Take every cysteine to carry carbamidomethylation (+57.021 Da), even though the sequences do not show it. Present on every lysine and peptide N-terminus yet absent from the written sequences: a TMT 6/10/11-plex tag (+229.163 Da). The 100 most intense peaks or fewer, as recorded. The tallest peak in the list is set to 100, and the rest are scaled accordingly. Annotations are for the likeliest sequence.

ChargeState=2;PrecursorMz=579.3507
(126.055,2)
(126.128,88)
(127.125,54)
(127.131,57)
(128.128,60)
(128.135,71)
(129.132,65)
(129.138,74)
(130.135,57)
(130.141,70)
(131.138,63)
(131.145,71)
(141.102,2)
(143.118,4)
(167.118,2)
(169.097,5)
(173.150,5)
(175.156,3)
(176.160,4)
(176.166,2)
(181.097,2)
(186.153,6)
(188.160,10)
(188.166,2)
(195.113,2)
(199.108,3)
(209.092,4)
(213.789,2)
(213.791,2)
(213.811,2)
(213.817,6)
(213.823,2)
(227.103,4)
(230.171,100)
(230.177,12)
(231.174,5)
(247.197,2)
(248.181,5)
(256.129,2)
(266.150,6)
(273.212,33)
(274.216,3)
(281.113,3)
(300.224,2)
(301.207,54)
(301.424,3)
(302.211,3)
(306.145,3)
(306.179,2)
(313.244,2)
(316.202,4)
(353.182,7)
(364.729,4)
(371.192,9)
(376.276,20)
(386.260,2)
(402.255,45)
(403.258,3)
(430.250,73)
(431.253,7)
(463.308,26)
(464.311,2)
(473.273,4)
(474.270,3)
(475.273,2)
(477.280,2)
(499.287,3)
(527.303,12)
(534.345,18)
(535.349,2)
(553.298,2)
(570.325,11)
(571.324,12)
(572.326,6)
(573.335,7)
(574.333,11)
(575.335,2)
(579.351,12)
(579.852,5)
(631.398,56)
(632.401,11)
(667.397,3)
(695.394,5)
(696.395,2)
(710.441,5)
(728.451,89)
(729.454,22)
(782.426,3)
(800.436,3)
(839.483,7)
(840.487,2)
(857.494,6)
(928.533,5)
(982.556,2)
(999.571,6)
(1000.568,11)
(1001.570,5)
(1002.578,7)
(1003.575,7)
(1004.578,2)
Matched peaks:
376.276: y1
463.308: y2
534.345: y3
631.398: y4
316.202: y4 2+
728.451: y5
364.729: y5 2+
857.494: y6
301.207: b1
430.250: b2
527.303: b3
695.394: b5
782.426: b6
710.441: y5-H2O
839.483: y6-H2O
273.212: a1
402.255: a2
667.397: a5
579.351: precursor 2+
141.102: int. PA-CO
167.118: int. PP-CO
169.097: int. PA
195.113: int. PP
199.108: int. EP-CO
209.092: int. EP-H2O
227.103: int. EP
256.129: int. PAS
266.150: int. PPA
353.182: int. PPAS
230.171: whole tag
126.128: tag reporter
127.125: tag reporter
127.131: tag reporter
128.128: tag reporter
128.135: tag reporter
129.132: tag reporter
129.138: tag reporter
130.135: tag reporter
130.141: tag reporter
131.138: tag reporter
131.145: tag reporter
231.174: whole tag isotope
274.216: a1 isotope
302.211: b1 isotope
403.258: a2 isotope
431.253: b2 isotope
464.311: y2 isotope
535.349: y3 isotope
579.852: precursor 2+ isotope
632.401: y4 isotope
696.395: b5 isotope
729.454: y5 isotope
840.487: y6-H2O isotope
Best candidate: AEPPASK [confident, 99%]
Modifications: only the fixed ones; Error: +0.9 ppm; Explained intensity: 87%; Bond coverage: 6 of 6; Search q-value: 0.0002; Source protein: Receptor expression-enhancing protein 2 (Reep2, Q8VCD6); Protein's organism: Mus musculus

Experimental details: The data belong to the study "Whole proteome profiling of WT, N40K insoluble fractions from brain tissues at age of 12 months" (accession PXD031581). Taxon: Mus musculus. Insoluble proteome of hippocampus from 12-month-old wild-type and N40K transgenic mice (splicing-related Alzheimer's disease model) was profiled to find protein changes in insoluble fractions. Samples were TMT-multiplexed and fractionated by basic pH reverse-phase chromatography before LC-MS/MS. Conditions of this sample: run type: fraction series; material: hippocampus; time: 12 months of age; extract: RIPA-insoluble fraction (8 M urea, 2% SDS); tmt mix: wild type and N40K transgenic; fraction: 35. Proteolysis: trypsin. Recorded with HCD fragmentation (instrument: Q Exactive HF).